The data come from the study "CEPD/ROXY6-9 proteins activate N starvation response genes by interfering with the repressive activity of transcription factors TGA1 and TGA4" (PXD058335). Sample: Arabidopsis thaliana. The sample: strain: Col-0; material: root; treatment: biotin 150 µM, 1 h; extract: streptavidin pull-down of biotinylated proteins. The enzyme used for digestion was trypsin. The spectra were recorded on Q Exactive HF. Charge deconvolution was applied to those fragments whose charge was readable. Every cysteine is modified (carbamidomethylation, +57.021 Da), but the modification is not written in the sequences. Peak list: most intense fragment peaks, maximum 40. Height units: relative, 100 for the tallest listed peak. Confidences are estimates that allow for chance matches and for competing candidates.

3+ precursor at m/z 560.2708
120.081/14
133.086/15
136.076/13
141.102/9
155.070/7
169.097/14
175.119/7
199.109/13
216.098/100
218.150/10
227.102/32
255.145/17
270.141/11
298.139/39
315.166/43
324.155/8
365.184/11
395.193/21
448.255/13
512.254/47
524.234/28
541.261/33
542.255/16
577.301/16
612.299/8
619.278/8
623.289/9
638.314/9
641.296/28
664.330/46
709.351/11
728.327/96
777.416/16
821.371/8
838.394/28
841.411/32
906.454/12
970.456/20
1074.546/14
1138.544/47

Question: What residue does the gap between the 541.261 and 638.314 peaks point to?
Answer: The gap is 97.053, which matches proline (P), residue mass 97.053.

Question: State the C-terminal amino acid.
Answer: Lysine (K)

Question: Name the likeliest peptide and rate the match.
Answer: TNVPEPAELSEFM(+15.99)AK
ID confidence: confident, 99%

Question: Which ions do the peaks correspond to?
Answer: y2 +AK = 218.150; y3 +M(+15.99) = 365.184; y4 +F = 512.254; y5 +E = 641.296; y6 +S = 728.327; y7 +L = 841.411; y8 +E = 970.456; y10 +PA = 1138.544; b2 +TN = 216.098; b3 +V = 315.166; b5 +PE = 541.261; b6 +P = 638.314; b7 +A = 709.351; b8 +E = 838.394; y4-CH4SO = 448.255; y5-CH4SO = 577.301; y5-H2O = 623.289; y6-CH4SO = 664.330; y7-CH4SO = 777.416; y8-CH4SO = 906.454; y10-CH4SO = 1074.546; b3-NH3 = 298.139; b4-NH3 = 395.193; b5-NH3 = 524.234; b8-NH3 = 821.371; int. PA-CO = 141.102; int. PA = 169.097; int. PE-CO = 199.109; int. PE = 227.102; int. PEP = 324.155; imm(F) = 120.081